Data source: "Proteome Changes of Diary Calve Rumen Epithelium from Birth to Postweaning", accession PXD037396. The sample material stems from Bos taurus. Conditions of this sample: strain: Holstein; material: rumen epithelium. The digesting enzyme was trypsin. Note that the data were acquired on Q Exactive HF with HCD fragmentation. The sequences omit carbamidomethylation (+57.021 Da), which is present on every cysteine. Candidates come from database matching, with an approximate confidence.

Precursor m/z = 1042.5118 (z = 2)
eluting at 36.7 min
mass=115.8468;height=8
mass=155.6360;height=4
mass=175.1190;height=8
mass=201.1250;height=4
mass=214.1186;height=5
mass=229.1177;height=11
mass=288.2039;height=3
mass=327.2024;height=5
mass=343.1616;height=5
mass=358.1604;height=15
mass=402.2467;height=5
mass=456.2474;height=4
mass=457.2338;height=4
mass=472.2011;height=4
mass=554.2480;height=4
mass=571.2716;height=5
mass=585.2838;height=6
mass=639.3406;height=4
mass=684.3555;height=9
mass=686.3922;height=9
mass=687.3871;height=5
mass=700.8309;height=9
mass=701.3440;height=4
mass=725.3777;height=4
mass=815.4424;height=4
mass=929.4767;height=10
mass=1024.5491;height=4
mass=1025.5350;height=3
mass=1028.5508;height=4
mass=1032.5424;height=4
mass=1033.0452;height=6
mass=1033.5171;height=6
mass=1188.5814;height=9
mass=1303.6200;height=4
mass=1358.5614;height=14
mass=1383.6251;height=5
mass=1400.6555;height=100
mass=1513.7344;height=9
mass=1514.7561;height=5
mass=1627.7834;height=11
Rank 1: VEEVNLPDCVNEGQVQVR [confident, 99%]
Elemental formula: C86H142N26O32S; Calculated mass: 2083.0004 Da; Bonds covered: 13 of 17; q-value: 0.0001; Observed mass: 2083.009 Da
What each peak is:
1400.6555: y12
358.1604: b3
229.1177: b2
1627.7834: y14
929.4767: y8
1188.5814: y10
1513.7344: y13
700.8309: y12^2
686.3922: y6
684.3555: b6
175.1190: y1
327.2024: VNL internal
1383.6251: y12-17
214.1186: VN internal
343.1616: EVN internal
402.2467: y3
571.2716: b5
815.4424: y7
201.1250: a2
456.2474: EVNL internal
1303.6200: y11
472.2011: EEVN internal
457.2338: b4
554.2480: b5-17
1028.5508: y9